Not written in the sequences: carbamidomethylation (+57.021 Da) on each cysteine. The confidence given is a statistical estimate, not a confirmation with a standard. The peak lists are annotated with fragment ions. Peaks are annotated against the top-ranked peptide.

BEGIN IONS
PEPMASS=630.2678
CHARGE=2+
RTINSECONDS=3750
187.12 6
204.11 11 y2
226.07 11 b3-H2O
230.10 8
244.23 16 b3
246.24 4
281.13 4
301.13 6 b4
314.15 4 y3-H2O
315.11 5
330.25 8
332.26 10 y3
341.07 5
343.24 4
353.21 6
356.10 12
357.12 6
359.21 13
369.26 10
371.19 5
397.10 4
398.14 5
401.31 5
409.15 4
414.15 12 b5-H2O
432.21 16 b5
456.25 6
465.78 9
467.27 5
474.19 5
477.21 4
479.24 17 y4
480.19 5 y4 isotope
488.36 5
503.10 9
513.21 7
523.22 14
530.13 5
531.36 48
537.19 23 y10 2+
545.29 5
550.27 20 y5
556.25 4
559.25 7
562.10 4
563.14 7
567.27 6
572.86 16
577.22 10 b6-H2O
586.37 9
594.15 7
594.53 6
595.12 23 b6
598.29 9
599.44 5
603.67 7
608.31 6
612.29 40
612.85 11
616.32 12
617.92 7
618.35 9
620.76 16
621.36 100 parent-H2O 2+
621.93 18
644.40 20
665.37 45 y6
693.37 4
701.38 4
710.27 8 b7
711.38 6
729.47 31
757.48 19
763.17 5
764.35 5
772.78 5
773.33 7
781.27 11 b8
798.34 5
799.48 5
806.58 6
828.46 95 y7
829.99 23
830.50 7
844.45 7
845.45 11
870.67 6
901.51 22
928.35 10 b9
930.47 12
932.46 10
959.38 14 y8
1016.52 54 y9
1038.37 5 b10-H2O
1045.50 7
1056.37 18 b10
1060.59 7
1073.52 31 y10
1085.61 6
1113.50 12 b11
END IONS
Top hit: GEGGMYDAFQGK
Chance of being right: 0.99
Formula: C54H78N14O19S; Monoisotopic mass: 1258.5288 Da; Precursor mass error: -6.2 ppm; Neutral mass: 1258.521 Da; Order not fixed by the main ion series: G1-E2

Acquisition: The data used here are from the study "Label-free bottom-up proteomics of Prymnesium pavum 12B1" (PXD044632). Source species: Prymnesium parvum. Conditions of this sample: strain: 12B1; material: lyophilized cell pellet; extract: tryptic peptides (urea/SDS lysate). The enzyme used for digestion was trypsin. The measurements used Orbitrap Fusion as the mass spectrometer and CID for fragmentation. MS2 resolution: low (0.5 m/z tolerance).